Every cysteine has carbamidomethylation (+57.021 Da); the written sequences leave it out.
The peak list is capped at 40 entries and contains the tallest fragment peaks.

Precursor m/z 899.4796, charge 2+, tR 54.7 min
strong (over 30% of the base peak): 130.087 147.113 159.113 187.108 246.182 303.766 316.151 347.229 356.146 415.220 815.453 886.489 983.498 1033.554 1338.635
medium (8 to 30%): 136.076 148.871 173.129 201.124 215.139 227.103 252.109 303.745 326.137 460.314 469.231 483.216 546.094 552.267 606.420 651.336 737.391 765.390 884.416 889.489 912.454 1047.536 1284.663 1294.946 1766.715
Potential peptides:
1) VSLDVNHFAPEELTVK (almost certain, 99%)
Elemental formula: C81H128N20O26
Theoretical neutral mass: 1796.9309 Da
Mass error: +7.7 ppm
Explained intensity: 80%
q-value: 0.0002
Species: Equus caballus
Neutral mass: 1796.945 Da
Residues the ladder does not order: V1-S2, L3-D4, N6-H7, P10-E12
Annotation: [(130.09, "y1-17"), (147.11, "y1"), (159.11, "a2"), (173.13, "int. SL-28"), (187.11, "b2"), (201.12, "int. SL"), (215.14, "int. LT"), (227.10, "int. PE"), (246.18, "y2"), (252.11, "int. NH"), (316.15, "int. SLD"), (347.23, "y3"), (356.15, "int. PEE"), (415.22, "b4"), (460.31, "y4"), (469.23, "int. PEEL"), (737.39, "a7"), (765.39, "b7"), (815.45, "y7"), (886.49, "y8"), (912.45, "b8"), (983.50, "b9"), (1033.55, "y9"), (1284.66, "y11"), (1338.64, "b12")]

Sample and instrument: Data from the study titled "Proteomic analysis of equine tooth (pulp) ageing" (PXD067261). The sample analysed here came from Equus caballus. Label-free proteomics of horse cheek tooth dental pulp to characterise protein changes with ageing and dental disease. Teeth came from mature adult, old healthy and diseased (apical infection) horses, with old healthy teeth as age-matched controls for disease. Recorded for this sample: material: dental pulp of cheek tooth; extract: guanidine hydrochloride extract. The peptides result from digestion with trypsin. Data acquired on Q Exactive HF.